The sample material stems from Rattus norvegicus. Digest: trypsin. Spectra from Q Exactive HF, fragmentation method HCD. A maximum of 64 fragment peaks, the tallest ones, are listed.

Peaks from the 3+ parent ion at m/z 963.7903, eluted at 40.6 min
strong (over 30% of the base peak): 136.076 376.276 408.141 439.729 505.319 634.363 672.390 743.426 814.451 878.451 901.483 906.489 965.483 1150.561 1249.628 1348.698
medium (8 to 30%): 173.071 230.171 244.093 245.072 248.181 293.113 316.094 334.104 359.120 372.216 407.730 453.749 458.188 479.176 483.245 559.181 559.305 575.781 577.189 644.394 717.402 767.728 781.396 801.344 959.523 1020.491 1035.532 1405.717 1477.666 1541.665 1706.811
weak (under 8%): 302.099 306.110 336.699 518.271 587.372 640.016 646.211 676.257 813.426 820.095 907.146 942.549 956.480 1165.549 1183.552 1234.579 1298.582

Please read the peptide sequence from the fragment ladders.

From precursor m/z 963.7903 and charge 3+, the neutral mass comes to 2888.349 Da.

y series | from C-terminus | start H2O + H+ (19.018):
y1 376.276: +357.258 = K(+229.16)
y2 505.319: +129.043 = E
y3 634.363: +129.044 = E
y4 781.396: +147.033 = M(+15.99)
y5 878.451: +97.055 = P
y6 965.483: +87.032 = S
y? 1183.552: +218.069 = a gap that may be A + M(+15.99), or M + S (this step gives no order)
y? 1298.582: +115.030 = D
y? 1541.665: +243.083 = a gap that may be D + Q, or E + N, or G + W (this step gives no order)
Step from the final y ion to the whole peptide (MH+): 1347.69 = unidentified residues

From a start of one proton (1.007), the b ions read from the N-terminal end:
b? 559.305: +558.298 = unidentified residues
b? 672.390: +113.085 = L/I
b? 743.426: +71.036 = A
b? 906.489: +163.063 = Y
b? 1035.532: +129.043 = E
b? 1150.561: +115.029 = D
b? 1249.628: +99.067 = V
b? 1348.698: +99.070 = V
b? 1405.717: +57.019 = G
b? 1706.811: +301.094 = a gap that may be D + W (this step gives no order)

Given the precursor mass, the b ion at 1405.717 and the y ion at 1298.582 break bonds that are 186.06 apart: a gap that may be W, or A + D, or E + G (this step gives no order)

That gives [558.298 Da]LAYEDVVG[186.06 Da]D[218.069 Da]SPM(ox)EEK(tmt); these steps do not settle the rest. Any L could be I.

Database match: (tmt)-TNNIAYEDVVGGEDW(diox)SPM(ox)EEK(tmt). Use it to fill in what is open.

558.298 = (tmt)-TNN (calculated 558.296)
186.06 = GE (calculated 186.064)
218.069 = W(diox) (calculated 218.069)
The whole peptide comes to 2888.343 Da, against 2888.349 measured.

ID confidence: 90%
Peak identities:
y1 +K(tmt): 376.276
y2 +E: 505.319
y3 +E: 634.363
y4 +M(ox): 781.396
y5 +P: 878.451
y5²⁺: 439.729
y6 +S: 965.483
y6²⁺: 483.245
y7 +W(diox): 1183.552
y8 +D: 1298.582
y11 +GGE: 1541.665
b3 +(tmt)-TNN: 559.305
b4 +I: 672.390
b5 +A: 743.426
b6 +Y: 906.489
b7 +E: 1035.532
b8 +D: 1150.561
b9 +V: 1249.628
b10 +V: 1348.698
b11 +G: 1405.717
b14 +GED: 1706.811
y4-CH4SO: 717.402
y5-CH4SO: 814.451
y5-CH4SO²⁺: 407.730
y6-CH4SO: 901.483
y7-H2O: 1165.549
y8-CH4SO: 1234.579
y11-CH4SO: 1477.666
a4: 644.394
GGE internal: 244.093
YE internal: 293.113
GED internal: 302.099
W(diox)S internal: 306.110
DW(diox) internal: 334.104
GGED internal: 359.120
YED internal: 408.141
AYED internal: 479.176
imm. Y: 136.076
cleaved tag: 230.171